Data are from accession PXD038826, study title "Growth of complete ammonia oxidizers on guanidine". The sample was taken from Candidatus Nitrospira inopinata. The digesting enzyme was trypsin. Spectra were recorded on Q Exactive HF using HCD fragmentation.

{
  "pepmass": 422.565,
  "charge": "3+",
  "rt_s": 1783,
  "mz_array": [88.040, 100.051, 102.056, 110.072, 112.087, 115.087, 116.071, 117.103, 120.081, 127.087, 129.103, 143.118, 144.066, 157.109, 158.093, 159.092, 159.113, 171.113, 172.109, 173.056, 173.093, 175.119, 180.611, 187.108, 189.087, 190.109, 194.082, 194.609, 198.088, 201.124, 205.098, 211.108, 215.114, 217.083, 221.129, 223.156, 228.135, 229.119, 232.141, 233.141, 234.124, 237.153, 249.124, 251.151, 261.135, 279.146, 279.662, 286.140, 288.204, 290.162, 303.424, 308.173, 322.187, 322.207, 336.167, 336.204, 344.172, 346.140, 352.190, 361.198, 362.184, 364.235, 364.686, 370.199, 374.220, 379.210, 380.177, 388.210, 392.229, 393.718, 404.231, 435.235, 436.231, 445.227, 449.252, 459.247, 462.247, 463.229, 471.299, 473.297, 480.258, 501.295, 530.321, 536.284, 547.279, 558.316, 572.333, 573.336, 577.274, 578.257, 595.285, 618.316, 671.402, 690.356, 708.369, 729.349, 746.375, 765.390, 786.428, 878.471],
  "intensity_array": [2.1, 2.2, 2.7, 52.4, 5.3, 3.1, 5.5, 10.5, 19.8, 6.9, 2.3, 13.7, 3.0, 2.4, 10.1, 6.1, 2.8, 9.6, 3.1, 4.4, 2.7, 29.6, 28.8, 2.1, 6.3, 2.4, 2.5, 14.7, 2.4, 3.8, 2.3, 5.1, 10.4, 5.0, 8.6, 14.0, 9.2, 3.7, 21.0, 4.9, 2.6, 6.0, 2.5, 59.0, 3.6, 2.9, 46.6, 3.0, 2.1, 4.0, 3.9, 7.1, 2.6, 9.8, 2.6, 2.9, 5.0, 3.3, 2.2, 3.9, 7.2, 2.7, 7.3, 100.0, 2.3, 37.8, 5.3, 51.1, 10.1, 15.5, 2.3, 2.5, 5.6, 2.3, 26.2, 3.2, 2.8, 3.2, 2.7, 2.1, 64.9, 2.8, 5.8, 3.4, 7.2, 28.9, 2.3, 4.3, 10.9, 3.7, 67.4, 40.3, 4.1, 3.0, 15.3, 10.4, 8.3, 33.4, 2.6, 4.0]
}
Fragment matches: 370.199 is b3-H2O, 595.285 is y5, 480.258 is y4, 251.151 is b2, 110.072 is imm. H, 388.210 is b3, 279.662 is b5++, 379.210 is y3, 765.390 is y7, 175.119 is y1, 558.316 is b5, 232.141 is y2, 120.081 is imm. F, 393.718 is b7++, 708.369 is y6, 194.609 is b3++, 223.156 is a2, 143.118 is internal-LG-CO, 577.274 is y5-H2O, 215.114 is y2-NH3, 158.093 is y1-NH3, 171.113 is internal-LG, 221.129 is internal-TF-CO, 362.184 is y3-NH3, 308.173 is internal-HLG, 189.087 is internal-DT-CO, 530.321 is a5, 112.087 is imm. R-NH3, 217.083 is internal-DT, 233.141 is b2-H2O, 671.402 is b6, 878.471 is y8, 361.198 is y3-H2O, 201.124 is internal-LD-CO, 578.257 is y5-NH3, 229.119 is internal-LD, 463.229 is y4-NH3, 690.356 is y6-H2O, 286.140 is internal-GLD, 336.204 is b6++, 501.295 is b4, 462.247 is y4-H2O, 364.235 is internal-LHL, 786.428 is b7, 249.124 is internal-TF, 435.235 is b8-H2O++, 157.109 is y1-H2O, 190.109 is y3++, 205.098 is internal-FG, 88.040 is imm. D, 473.297 is a4
Peptide matches:
- HLHLGLDTFGR	99%
Mods: none; Molecular formula: C57H88N18O15; Calculated monoisotopic mass: 1264.6677 Da; Matched intensity: 74%; Cleavages seen: 9 of 10; From protein: PLD phosphodiesterase domain-containing protein (NITINOP_1834, A0A0S4KU02); Residues: 281-291; Organism: Candidatus Nitrospira; Observed mass: 1264.673 Da